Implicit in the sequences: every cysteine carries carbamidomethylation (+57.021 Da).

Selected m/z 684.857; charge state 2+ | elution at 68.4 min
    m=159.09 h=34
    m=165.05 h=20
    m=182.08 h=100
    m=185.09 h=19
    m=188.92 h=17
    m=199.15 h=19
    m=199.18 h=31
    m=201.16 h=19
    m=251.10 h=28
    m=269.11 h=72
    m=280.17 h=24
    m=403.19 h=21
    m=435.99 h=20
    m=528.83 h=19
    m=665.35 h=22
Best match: YDPSLKPLSVSY
Est. probability: 85%
Lower-ranked matches: none of these (prob. 15%)
PTMs: none; Theoretical neutral mass: 1367.6973 Da; Bond coverage: 3 of 11; From protein: Carbonic anhydrase 2 (CA2, P00918); Position in protein: 40-51; Organism: Homo sapiens; Measured neutral mass: 1367.699 Da; Specificity: one end was not made by the enzyme; Stretches of unproven order: Y1-K6, P7-V10
Ions assigned:
    m=159.09 h=34 "unknown"
    m=165.05 h=20 "unknown"
    m=182.08 h=100 "y1"
    m=185.09 h=19 "int PS"
    m=188.92 h=17 "unknown"
    m=199.15 h=19 "unknown"
    m=199.18 h=31 "unknown"
    m=201.16 h=19 "unknown"
    m=251.10 h=28 "a2"
    m=269.11 h=72 "y2"
    m=280.17 h=24 "unknown"
    m=403.19 h=21 "unknown"
    m=435.99 h=20 "unknown"
    m=528.83 h=19 "unknown"
    m=665.35 h=22 "y6"

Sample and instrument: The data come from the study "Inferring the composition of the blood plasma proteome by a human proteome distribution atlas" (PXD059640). The sample was prepared from Homo sapiens. Digested with trypsin. Acquisition details: instrument Q Exactive, fragmentation HCD.